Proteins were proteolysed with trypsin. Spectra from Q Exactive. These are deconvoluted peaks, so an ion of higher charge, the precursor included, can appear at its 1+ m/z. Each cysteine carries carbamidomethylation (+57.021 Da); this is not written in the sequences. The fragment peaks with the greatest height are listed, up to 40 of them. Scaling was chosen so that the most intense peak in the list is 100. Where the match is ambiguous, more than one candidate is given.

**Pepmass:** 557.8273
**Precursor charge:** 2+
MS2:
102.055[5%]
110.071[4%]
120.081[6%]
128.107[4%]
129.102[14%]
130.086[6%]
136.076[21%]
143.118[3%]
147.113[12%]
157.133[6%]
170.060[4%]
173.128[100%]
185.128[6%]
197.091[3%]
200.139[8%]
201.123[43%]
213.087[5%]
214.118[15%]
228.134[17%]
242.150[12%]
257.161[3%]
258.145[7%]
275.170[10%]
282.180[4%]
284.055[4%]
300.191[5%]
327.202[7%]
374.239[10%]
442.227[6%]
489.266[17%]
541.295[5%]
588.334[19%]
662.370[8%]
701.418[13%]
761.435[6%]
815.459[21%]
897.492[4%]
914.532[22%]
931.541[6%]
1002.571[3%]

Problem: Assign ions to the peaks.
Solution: 147.113 [y1 +K], 275.170 [y2 +Q], 374.239 [y3 +V], 489.266 [y4 +D], 588.334 [y5 +V], 701.418 [y6 +I], 815.459 [y7 +N], 914.532 [y8 +V], 201.123 [b2 +SI], 300.191 [b3 +V], 129.102 [y1-H2O], 130.086 [y1-NH3], 257.161 [y2-H2O], 258.145 [y2-NH3], 282.180 [b3-H2O], 173.128 [a2], 200.139 [int(NI-CO)], 214.118 [int(VN)], 228.134 [int(NI)], 327.202 [int(IVN)], 442.227 [int(NIVD)]

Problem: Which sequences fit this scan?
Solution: {"SIVNIVDVQK": "almost certain, 99%"}

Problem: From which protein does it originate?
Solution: Uncharacterized protein tnxba isoform X1 (tnxba, A0AC58HJB9), residues 500 to 509.

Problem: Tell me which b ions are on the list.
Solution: b2 and b3.

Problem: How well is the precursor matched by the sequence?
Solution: That is an error of +0.6 ppm, since the calculated m/z is 557.8270.